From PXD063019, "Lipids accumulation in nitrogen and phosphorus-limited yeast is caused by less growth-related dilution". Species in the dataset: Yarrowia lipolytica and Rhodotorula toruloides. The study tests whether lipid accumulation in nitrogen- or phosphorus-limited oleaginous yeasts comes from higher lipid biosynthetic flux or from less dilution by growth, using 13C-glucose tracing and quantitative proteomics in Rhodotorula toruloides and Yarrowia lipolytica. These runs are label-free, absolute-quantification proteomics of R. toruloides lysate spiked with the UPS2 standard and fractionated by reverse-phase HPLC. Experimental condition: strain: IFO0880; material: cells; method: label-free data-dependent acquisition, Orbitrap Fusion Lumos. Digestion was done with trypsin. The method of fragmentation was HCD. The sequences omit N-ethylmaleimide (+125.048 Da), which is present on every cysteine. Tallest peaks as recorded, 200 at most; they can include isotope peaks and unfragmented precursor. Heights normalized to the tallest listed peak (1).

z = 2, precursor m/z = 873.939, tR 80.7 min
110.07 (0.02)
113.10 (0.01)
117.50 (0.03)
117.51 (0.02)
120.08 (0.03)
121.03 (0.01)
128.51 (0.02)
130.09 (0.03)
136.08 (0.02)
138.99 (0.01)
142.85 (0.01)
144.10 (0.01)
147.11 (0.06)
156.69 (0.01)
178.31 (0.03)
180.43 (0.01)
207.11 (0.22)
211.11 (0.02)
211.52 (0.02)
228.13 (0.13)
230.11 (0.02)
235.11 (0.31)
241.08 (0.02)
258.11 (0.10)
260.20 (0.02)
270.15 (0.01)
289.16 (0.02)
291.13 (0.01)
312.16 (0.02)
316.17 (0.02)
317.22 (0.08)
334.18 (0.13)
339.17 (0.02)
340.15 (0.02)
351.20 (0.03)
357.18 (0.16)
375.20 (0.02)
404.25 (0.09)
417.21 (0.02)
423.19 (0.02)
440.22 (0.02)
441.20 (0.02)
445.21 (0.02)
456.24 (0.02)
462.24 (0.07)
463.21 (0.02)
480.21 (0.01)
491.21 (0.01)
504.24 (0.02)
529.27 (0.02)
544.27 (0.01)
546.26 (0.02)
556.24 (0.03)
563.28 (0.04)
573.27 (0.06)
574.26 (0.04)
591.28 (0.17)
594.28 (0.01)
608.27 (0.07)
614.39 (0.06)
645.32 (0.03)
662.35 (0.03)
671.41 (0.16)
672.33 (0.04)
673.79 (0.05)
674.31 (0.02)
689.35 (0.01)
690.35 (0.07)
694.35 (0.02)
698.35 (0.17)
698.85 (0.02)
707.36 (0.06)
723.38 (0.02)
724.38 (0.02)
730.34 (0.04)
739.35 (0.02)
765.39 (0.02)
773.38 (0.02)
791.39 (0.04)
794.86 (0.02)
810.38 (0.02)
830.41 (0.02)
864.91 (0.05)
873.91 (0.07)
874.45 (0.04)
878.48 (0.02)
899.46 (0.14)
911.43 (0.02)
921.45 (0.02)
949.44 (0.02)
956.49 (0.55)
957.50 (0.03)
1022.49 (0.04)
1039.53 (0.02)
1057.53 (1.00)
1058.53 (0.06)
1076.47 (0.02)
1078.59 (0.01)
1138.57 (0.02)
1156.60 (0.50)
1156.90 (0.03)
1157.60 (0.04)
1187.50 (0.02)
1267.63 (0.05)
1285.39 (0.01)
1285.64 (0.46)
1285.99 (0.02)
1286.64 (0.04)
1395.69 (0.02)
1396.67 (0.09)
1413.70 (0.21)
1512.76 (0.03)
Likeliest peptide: SFVQEVTGCGPLSGIK
Conf.: 0.99
Formula: C77H123N19O25S | Theoretical neutral mass: 1745.8658 Da | Bond coverage: 13 of 15 | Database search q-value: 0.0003 | Neutral mass: 1745.863 Da | Order not fixed by the main ion series: S1-F2, P11-L12
Peak annotations: 1057.53 -> y10, 956.49 -> y9, 1156.60 -> y11, 1285.64 -> y12, 235.11 -> b2, 207.11 -> a2, 1413.70 -> y13, 591.28 -> b5, 698.35 -> y13-H2O++, 357.18 -> int(VQE), 671.41 -> y7, 899.46 -> y8, 334.18 -> b3, 228.13 -> int(VQ), 258.11 -> int(QE), 1396.67 -> y13-NH3, 404.25 -> y4, 317.22 -> y3, 690.35 -> b6, 462.24 -> b4, 573.27 -> b5-H2O, 1058.53 -> y10 13C, 614.39 -> y6, 147.11 -> y1, 707.36 -> y13++, 1267.63 -> y12-H2O, 1286.64 -> y12 13C, 563.28 -> a5, 791.39 -> b7, 672.33 -> b6-H2O, 1157.60 -> y11 13C, 957.50 -> y9 13C, 1512.76 -> y14, 130.09 -> y1-NH3, 120.08 -> F immonium, 773.38 -> b7-H2O, 339.17 -> int(VQE-H2O), 316.17 -> b3-H2O, 445.21 -> b4-NH3, 375.20 -> int(FVQ), 529.27 -> y10++, 230.11 -> int(QE-CO), 260.20 -> y2, 1039.53 -> y10-H2O, 1395.69 -> y13-H2O, 456.24 -> int(VQEV), 1076.47 -> b9, 698.85 -> y13-H2O++ 13C, 504.24 -> int(FVQE)